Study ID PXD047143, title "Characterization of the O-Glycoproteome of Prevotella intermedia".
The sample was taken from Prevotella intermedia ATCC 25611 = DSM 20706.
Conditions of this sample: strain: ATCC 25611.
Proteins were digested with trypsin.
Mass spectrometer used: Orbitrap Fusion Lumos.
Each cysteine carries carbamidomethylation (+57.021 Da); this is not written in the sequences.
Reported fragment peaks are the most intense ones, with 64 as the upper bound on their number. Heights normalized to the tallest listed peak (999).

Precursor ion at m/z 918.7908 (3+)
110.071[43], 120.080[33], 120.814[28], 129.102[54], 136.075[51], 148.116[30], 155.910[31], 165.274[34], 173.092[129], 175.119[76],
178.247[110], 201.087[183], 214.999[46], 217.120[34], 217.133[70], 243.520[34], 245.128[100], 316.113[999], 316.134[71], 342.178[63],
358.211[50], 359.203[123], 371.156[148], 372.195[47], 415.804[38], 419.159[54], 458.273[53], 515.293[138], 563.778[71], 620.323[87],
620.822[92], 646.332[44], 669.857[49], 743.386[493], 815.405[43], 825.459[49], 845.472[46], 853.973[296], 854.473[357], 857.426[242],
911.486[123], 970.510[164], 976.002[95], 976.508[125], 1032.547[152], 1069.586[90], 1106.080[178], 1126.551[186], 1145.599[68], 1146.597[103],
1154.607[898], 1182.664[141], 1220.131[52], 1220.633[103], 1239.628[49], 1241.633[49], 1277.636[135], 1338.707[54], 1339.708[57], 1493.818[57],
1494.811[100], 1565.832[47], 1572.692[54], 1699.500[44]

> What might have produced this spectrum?
AEDMPFLEDGRPVDLVLNPMGVPSR
Estimated probability: 0.99

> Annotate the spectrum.
175.12 [y1], 359.20 [y3], 458.27 [y4], 515.29 [y5], 646.33 [y6], 743.39 [y7], 372.20 [y7++], 857.43 [y8], 970.51 [y9], 1069.59 [y10], 1182.66 [y11], 1493.82 [y14], 825.46 [y15++], 853.97 [y16++], 911.49 [y17++], 976.00 [y18++], 1032.55 [y19++], 1106.08 [y20++], 1154.61 [y21++], 1220.13 [y22++], 1277.64 [y23++], 201.09 [b2], 316.11 [b3], 1572.69 [b14], 245.13 [y2-NH3], 342.18 [y3-NH3], 1145.60 [y21-H2O++], 173.09 [a2], 358.21 [internal PFL], 120.08 [F immonium], 854.47 [y16++ isotope], 976.51 [y18++ isotope], 1220.63 [y22++ isotope], 1494.81 [y14 isotope]

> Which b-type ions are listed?
b2, b3 and b14.

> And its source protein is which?
DNA-directed RNA polymerase subunit beta (rpoB, A0A2D3LHQ5), residues 1065 to 1089.